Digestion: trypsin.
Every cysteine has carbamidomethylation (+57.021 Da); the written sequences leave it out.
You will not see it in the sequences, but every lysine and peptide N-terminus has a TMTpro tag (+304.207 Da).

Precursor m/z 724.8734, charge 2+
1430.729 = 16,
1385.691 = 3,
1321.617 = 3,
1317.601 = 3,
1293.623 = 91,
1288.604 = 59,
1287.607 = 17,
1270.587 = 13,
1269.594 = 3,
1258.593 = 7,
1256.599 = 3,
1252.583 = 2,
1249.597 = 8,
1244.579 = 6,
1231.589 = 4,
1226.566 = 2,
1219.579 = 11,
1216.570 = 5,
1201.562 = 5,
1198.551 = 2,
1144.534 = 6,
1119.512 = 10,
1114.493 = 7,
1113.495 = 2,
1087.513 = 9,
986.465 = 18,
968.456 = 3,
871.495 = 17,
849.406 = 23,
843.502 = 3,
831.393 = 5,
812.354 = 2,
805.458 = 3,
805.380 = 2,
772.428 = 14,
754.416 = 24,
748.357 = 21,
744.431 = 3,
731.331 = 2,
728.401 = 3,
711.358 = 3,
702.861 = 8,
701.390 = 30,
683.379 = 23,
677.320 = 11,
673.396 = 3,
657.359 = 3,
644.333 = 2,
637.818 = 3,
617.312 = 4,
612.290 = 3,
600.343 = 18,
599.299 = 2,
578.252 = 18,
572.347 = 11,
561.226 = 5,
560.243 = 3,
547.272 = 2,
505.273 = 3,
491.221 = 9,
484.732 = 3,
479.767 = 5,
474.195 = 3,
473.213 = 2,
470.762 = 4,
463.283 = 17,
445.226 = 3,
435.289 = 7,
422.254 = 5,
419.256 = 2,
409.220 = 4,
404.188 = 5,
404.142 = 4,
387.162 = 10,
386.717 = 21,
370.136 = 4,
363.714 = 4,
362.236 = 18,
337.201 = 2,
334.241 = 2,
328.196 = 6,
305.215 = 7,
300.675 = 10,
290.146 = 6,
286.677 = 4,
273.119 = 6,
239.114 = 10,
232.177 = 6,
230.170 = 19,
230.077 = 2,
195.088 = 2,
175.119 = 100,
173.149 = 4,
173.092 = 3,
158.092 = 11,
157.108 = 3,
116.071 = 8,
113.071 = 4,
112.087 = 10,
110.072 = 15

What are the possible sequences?
GTHTAVSSNDR, 99%

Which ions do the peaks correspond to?
y1 at 175.12; b4 at 701.39; b5-H2O at 754.42; b4-H2O at 683.38; y8 at 849.41; b5^2+ at 386.72; y7 at 748.36; b1 at 362.24; y5 at 578.25; y9 at 986.47; b3 at 600.34; b2 at 463.28; b6 at 871.50; imm. H at 110.07; b5 at 772.43; y6 at 677.32; y1-NH3 at 158.09; a3 at 572.35; y3-NH3 at 387.16; imm. R-NH3 at 112.09; TH internal at 239.11; y4 at 491.22; y10 at 1087.51; whole tag at 305.22; a2 at 435.29; y2-NH3 at 273.12; y2 at 290.15; y3 at 404.19; y5-NH3 at 561.23; y8-H2O at 831.39; b7^2+ at 479.77; SSND internal at 404.14; b7-H2O^2+ at 470.76; HTAV internal at 409.22; a4 at 673.40; a5 at 744.43; y1-H2O at 157.11; TA internal at 173.09; y9-H2O^2+ at 484.73; y5-H2O at 560.24; y9-H2O at 968.46; y4-NH3 at 474.20; a6 at 843.50; b10^2+ at 637.82; ND internal at 230.08; y7-NH3 at 731.33; y4-H2O at 473.21; a1 at 334.24

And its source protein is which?
Endoplasmic reticulum aminopeptidase 1 (ERAP1, Q9NZ08), residues 626 to 636.

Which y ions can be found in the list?
y1, y2, y3, y4, y5, y6, y7, y8, y9 and y10.

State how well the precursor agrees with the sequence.
Error in ppm: -1.2 (calculated m/z 724.8743).

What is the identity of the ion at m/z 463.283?
The identity of the m/z 463.283 peak is b2: the first 2 residues (GT), charge 1+.